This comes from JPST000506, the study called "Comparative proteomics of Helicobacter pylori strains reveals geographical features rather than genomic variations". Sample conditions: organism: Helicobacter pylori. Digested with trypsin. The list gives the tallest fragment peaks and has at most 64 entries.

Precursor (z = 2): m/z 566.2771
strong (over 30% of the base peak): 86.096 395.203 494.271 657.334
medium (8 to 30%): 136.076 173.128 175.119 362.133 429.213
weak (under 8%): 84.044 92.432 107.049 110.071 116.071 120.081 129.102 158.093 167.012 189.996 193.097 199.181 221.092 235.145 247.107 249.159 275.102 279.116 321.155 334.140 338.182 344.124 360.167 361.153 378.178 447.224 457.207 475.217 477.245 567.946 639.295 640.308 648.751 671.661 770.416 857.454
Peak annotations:
175.119,y1
338.182,y2
395.203,y3
494.271,y4
657.334,y5
770.416,y6
857.454,y7
275.102,b2
362.133,b3
475.217,b4
158.093,y1-NH3
321.155,y2-NH3
378.178,y3-NH3
477.245,y4-NH3
640.308,y5-NH3
344.124,b3-H2O
457.207,b4-H2O
84.044,a1
247.107,a2
334.140,a3
447.224,a4
193.097,int GY-CO
221.092,int GY
86.096,Imm-L/I
136.076,Imm-Y
Top hit: [Gln->pyro-Glu]-QYSLYVGYR (99%)
PTMs: cyclisation to pyroglutamate on the N-terminus
Molecular formula: C54H74N12O15
Calculated mass: 1130.5397 Da
Precursor mass error: -0.0 ppm
Bonds covered: 7 of 8
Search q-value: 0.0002
Precursor neutral mass: 1130.540 Da
Order taken from the database: Q1-Y2